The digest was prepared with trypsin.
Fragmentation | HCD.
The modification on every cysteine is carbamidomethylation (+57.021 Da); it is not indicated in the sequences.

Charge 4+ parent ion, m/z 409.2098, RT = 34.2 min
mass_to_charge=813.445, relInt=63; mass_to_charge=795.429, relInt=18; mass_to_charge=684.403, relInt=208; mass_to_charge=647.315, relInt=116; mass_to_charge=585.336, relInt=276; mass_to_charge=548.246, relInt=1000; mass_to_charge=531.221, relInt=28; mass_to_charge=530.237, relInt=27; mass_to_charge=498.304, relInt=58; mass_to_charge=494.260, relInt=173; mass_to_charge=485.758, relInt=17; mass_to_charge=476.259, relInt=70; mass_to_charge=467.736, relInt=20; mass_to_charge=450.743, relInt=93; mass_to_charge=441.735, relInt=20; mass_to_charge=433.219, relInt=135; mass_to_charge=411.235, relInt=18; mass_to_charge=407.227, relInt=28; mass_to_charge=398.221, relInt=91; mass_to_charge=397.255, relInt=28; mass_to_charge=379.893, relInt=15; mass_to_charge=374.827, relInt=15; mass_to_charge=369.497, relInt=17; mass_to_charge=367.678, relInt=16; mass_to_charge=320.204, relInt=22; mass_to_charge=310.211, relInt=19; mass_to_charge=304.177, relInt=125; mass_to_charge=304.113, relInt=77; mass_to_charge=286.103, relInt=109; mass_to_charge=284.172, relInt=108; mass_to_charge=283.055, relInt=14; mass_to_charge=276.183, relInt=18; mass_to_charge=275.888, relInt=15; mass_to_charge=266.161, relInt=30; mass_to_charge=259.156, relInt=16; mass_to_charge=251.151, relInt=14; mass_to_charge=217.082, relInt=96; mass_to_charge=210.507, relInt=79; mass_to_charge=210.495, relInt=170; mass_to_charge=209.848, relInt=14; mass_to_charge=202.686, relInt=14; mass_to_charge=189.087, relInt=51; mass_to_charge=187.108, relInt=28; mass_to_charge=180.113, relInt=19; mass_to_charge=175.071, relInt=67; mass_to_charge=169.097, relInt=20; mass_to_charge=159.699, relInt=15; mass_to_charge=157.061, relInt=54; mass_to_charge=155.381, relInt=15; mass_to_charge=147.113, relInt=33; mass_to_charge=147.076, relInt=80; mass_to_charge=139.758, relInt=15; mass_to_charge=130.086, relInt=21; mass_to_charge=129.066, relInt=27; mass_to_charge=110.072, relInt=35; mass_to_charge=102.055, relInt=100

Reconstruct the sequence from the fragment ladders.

The precursor sits at m/z 409.2098 with charge 4+, so the neutral mass is 1632.810 Da.

y ladder as read from the C-terminus, with water plus a proton (19.018) as the base:
y1 147.113: +128.095 = K
y2 284.172: +137.059 = H
y3 397.255: +113.083 = L/I
y4 498.304: +101.049 = T
y5 585.336: +87.032 = S
y6 684.403: +99.067 = V
y7 813.445: +129.042 = E
The last y ion falls 820.37 short of MH+, which corresponds to an unresolved gap

b series read N-terminus first; origin at a proton (1.007):
b2 304.177: +303.170 = a gap that could be F + R
b3 433.219: +129.042 = E
b4 548.246: +115.027 = D
b5 647.315: +99.069 = V

b 647.315 plus y 813.445 differs from the neutral mass plus two protons by 174.06 = a gap consistent with S + S

Result: (303.170 Da)EDV(174.06 Da)EVSTLHK, incomplete where a mass is shown. Each L may be isoleucine.

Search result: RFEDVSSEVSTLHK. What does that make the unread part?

Gap 303.170 -> RF (303.170)
Gap 174.06 -> SS (174.064)
The whole peptide comes to 1632.811 Da, against 1632.810 measured.

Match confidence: 0.99
Fragment matches: Imm-E (102.06), Imm-H (110.07), y(1)-NH3 (130.09), internal SS-CO (147.08), y(1) (147.11), internal SS-H2O (157.06), internal VS-H2O (169.10), internal SS (175.07), internal VS (187.11), internal ST (189.09), internal SE (217.08), internal LH (251.15), y(2)-H2O (266.16), a(2) (276.18), y(2) (284.17), internal SSE-H2O (286.10), internal SSE (304.11), b(2) (304.18), b(6)++ (367.68), y(3) (397.26), y(7)-H2O++ (398.22), y(7)++ (407.23), b(3) (433.22), y(8)-H2O++ (441.74), y(8)++ (450.74), y(9)++ (494.26), y(4) (498.30), b(4)-H2O (530.24), b(4)-NH3 (531.22), b(4) (548.25), y(5) (585.34), b(5) (647.32), y(6) (684.40), y(7)-H2O (795.43), y(7) (813.45)